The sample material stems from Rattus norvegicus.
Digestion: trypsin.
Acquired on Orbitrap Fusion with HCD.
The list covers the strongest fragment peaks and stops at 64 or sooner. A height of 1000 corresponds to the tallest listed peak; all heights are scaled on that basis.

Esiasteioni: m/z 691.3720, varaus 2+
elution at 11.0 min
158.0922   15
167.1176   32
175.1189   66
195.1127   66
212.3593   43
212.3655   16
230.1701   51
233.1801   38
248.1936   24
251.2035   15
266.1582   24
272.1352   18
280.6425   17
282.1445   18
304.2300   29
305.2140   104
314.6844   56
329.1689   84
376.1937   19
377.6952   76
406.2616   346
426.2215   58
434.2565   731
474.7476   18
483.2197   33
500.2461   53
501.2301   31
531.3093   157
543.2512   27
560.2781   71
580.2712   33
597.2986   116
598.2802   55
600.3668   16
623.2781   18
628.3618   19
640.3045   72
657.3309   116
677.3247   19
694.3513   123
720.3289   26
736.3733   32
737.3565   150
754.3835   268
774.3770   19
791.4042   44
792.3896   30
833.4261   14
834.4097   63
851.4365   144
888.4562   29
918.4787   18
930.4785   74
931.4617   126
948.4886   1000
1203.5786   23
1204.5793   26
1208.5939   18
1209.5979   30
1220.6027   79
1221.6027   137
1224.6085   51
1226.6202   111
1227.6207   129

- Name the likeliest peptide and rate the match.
  (+304.21)-EPPPPPSSNR
Confidence in the match: 99%

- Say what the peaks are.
  y9 = 948.4886; b1 = 434.2565; a1 = 406.2616; y7 = 754.3835; b2 = 531.3093; y7-NH3 = 737.3565; y8 = 851.4365; y9-NH3 = 931.4617; y6 = 657.3309; cleaved tag = 305.2140; y6++ = 329.1689; y7++ = 377.6952; y9-H2O = 930.4785; y6-NH3 = 640.3045; y5 = 560.2781; y1 = 175.1189; internal PP = 195.1127; y8-NH3 = 834.4097; y8++ = 426.2215; internal PPPSSN = 580.2712; internal PPSSN = 483.2197; internal PP-CO = 167.1176; y7-H2O = 736.3733; y5-NH3 = 543.2512; y3 = 376.1937; b3 = 628.3618; internal PPS = 282.1445; y9++ = 474.7476; y2-NH3 = 272.1352; y5++ = 280.6425; a3 = 600.3668; y1-NH3 = 158.0922; y8-H2O = 833.4261

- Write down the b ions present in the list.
  b1, b2 and b3.